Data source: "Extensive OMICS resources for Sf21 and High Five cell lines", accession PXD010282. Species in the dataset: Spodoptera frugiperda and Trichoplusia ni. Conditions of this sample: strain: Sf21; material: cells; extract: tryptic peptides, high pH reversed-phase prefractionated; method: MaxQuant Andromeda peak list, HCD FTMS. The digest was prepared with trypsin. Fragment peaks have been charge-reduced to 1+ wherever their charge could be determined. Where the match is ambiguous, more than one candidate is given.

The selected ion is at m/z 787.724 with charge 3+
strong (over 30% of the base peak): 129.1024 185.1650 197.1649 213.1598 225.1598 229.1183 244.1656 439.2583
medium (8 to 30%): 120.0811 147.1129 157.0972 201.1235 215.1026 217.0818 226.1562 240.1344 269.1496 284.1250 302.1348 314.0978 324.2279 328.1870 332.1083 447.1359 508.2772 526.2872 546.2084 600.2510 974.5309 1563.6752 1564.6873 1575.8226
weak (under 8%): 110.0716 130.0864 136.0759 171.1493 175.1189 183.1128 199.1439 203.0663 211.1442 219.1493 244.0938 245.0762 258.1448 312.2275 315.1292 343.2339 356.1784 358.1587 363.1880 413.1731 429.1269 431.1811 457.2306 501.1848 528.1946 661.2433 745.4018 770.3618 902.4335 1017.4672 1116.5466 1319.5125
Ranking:
- LVVEVEKPADFDDGGW[+3.9949]QEVPK - outside chance, 30%
Fragment ions: Imm-F at 120.08 | y1-H2O at 129.10 | y1-NH3 at 130.09 | y1 at 147.11 | a2 at 185.17 | b2 at 213.16 | y2-H2O at 226.16 | y2 at 244.17 | PAD internal at 284.13 | b3 at 312.23 | VVE internal at 328.19 | y3 at 343.23 | EVE internal at 358.16 | b8-NH3^2 at 439.26 | VEVE internal at 457.23 | PADFDD internal at 661.24 | y14 at 1564.69